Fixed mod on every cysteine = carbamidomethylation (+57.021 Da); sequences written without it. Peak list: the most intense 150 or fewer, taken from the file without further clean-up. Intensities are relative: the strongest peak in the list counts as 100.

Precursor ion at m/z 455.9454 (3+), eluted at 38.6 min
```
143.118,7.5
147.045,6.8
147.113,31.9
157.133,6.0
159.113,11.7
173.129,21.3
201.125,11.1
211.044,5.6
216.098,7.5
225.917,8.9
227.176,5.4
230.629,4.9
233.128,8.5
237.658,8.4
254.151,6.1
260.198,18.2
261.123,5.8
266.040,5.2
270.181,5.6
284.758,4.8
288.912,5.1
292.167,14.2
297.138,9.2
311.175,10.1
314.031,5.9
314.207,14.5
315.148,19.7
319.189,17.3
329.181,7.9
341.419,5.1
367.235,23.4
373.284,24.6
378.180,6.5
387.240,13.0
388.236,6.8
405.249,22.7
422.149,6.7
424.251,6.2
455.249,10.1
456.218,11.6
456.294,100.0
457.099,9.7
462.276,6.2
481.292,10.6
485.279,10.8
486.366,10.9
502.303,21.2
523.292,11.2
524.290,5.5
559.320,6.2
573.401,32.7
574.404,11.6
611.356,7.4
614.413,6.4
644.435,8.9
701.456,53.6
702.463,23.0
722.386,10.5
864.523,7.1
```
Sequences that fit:
1. YKLPYGASILIK 50%
2. YKLPYGASILLK 50%
I/L variants: identical fragment masses.
Observed mass: 1364.814 Da
Annotated peaks for the first candidate:
- 147.113: y1 +K
- 260.198: y2 +I
- 373.284: y3 +L
- 486.366: y4 +I
- 573.401: y5 +S
- 644.435: y6 +A
- 701.456: y7 +G
- 864.523: y8 +Y
- 481.292: y9^2 +P
- 292.167: b2 +YK
- 405.249: b3 +L
- 502.303: b4 +P
- 722.386: b6 +YG
- 314.207: y6-NH3^2
- 424.251: y8-NH3^2
- 387.240: b3-H2O
- 485.279: b4-NH3
- 173.129: int SI-CO
- 201.125: int SI
- 216.098: int GAS
- 227.176: int IL
- 233.128: int PY-CO
- 261.123: int PY
- 329.181: int GASI
- 574.404: y5+i
- 702.463: y7+i

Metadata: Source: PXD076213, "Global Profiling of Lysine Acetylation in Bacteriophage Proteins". The study profiles lysine acetylation across the proteome of the Acinetobacter baumannii phage vB_AbaM_DLP3. It compares purified phage particles with phage-infected host cells sampled 15 minutes after infection, and tests several protein solubilisation methods (urea, RapiGest, deoxycholate) to improve coverage. Cleavage enzyme: trypsin. Instrument: Q Exactive HF, HCD.